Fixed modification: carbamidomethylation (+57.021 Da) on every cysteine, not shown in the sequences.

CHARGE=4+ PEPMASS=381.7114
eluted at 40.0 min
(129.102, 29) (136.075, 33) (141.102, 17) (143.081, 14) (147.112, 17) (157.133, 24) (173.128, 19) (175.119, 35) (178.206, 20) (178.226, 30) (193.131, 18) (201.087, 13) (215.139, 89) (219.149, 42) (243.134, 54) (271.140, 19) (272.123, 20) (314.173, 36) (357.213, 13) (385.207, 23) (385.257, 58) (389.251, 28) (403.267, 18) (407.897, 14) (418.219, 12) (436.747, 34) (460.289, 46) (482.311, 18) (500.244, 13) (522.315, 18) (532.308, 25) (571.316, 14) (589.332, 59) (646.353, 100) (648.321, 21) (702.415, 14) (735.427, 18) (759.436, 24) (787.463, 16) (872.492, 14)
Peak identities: 175.119 (y1+ +R); 385.257 (y3+ +PL); 193.131 (y3++); 522.315 (y4+ +H); 735.427 (y6+ +NV); 872.492 (y7+ +H); 436.747 (y7++); 219.149 (a2+); 136.075 (immonium Y)
Putative peptide: FVYK[GG]HNVHPLR [0.99]
Modified residues: a diglycine remnant of ubiquitin on K4; Formula: C71H106N22O16; Calculated monoisotopic mass: 1522.8157 Da; Precursor mass error: +0.5 ppm; Intensity explained: 24%; Bond coverage: 5 of 10; From protein: Solute carrier family 35 member F6 (SLC35F6, Q8N357); Position in protein: 200-210; Organism: Homo sapiens; Residues whose order the peaks leave open: F1-K4, N6-V7, P9-L10

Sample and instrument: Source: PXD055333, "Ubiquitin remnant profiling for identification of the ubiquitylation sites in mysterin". In terms of species, the sample is from Homo sapiens. The sample: strain: HEK293T; material: cells; genotype: mysterin wild type overexpression; extract: K-ε-GG ubiquitin remnant peptide enrichment. The sample was digested using trypsin. Peptides were fragmented with HCD and the spectra were recorded on Orbitrap Fusion Lumos.